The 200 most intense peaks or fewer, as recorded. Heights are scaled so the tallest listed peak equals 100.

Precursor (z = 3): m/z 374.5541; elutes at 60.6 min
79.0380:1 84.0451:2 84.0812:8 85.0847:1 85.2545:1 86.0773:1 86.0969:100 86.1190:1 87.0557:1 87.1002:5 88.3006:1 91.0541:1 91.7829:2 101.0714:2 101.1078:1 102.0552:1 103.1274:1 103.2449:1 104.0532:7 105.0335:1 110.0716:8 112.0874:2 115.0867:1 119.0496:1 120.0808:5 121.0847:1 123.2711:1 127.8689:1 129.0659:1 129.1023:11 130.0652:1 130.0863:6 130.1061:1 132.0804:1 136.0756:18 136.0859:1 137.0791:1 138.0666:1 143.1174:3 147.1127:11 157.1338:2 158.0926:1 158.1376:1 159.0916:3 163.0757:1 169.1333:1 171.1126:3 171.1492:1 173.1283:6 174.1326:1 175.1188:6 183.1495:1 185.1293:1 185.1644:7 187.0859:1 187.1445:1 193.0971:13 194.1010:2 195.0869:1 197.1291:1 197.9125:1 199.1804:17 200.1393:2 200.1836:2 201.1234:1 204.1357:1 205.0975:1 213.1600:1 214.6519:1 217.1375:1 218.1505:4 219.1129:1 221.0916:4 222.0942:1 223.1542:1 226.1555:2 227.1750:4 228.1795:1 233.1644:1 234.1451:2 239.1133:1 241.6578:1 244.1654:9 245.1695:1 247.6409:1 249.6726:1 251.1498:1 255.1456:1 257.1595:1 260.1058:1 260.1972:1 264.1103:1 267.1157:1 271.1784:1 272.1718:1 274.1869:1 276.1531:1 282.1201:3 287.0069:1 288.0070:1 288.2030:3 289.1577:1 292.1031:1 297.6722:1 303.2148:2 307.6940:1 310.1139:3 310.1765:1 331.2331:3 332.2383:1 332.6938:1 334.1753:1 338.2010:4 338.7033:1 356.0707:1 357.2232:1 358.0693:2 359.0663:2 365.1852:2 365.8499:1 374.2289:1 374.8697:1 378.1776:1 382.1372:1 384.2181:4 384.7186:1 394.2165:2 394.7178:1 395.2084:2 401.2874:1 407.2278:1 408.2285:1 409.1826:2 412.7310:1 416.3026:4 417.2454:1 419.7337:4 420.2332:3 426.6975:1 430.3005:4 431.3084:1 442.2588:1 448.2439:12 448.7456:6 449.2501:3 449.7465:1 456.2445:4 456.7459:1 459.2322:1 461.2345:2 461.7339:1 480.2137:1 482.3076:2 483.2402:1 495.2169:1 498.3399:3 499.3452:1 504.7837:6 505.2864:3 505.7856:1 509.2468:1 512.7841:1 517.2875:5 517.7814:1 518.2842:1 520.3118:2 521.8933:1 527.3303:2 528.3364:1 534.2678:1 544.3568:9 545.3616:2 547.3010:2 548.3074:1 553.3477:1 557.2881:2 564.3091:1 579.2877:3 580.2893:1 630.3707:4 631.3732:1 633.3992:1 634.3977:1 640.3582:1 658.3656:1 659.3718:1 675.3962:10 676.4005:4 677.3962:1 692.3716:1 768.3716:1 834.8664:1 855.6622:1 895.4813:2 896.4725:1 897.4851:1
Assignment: ILGYMQLRK
Estimated probability: 99%
Competing matches: nothing close
PTMs: none; Monoisotopic mass: 1120.6427 Da; Error: -2.0 ppm; Matched intensity: 58%; Cleavages seen: 7 of 8; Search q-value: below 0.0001; Observed mass: 1120.640 Da
What each peak is:
84.0451,imm(Q-NH3)
84.0812,imm(K-NH3)
85.0847,imm(K-NH3) M+1
86.0969,imm(L/I)
87.1002,imm(L/I) M+1
101.0714,imm(Q)
101.1078,imm(K)
104.0532,imm(M)
112.0874,imm(R-NH3)
129.1023,y1-H2O
130.0863,y1-NH3
130.1061,y1-H2O M+1
136.0756,imm(Y)
137.0791,imm(Y) M+1
143.1174,internal-LG-CO
147.1127,y1
171.1126,internal-LG
193.0971,internal-GY-CO
194.1010,internal-GY-CO M+1
199.1804,a2
200.1393,y3-NH3 2+
200.1836,a2 M+1
221.0916,internal-GY
222.0942,internal-GY M+1
227.1750,b2
228.1795,b2 M+1
260.1058,internal-MQ
303.2148,y2
334.1753,internal-LGY
338.2010,y5 2+
338.7033,y5 2+ M+1
419.7337,y6 2+
420.2332,y6 2+ M+1
448.2439,y7 2+
448.7456,y7 2+ M+1
449.2501,y7 2+ M+2
504.7837,y8 2+
505.2864,y8 2+ M+1
505.7856,y8 2+ M+2
527.3303,y4-NH3
528.3364,y4-NH3 M+1
544.3568,y4
545.3616,y4 M+1
658.3656,y5-NH3
675.3962,y5
676.4005,y5 M+1
895.4813,y7

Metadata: The sample was taken from Mus musculus. Experimental condition: material: retina; genotype: wild type; health: healthy; time: postnatal day 38; setting: dark rearing to postnatal day 28, then cyclic light rearing for 9 days; sex: female. The digesting enzyme was trypsin. The instrument in this experiment was Q Exactive; ions were fragmented by HCD.